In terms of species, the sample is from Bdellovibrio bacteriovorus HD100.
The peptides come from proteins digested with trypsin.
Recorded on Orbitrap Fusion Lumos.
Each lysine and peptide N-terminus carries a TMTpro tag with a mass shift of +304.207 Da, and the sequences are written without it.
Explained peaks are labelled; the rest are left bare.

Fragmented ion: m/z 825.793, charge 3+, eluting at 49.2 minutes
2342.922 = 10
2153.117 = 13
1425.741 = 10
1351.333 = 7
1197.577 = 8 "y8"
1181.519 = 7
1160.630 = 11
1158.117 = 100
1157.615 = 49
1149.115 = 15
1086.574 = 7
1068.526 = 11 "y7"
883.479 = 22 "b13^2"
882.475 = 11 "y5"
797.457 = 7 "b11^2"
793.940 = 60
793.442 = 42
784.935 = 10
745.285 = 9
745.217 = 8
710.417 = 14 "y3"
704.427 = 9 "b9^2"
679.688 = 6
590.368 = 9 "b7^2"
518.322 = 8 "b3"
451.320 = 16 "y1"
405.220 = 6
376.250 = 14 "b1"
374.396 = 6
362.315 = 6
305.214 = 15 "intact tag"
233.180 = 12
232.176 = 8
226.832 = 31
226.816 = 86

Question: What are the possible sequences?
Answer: AAATAGKVEGEGDMQK
Estimated probability: 99%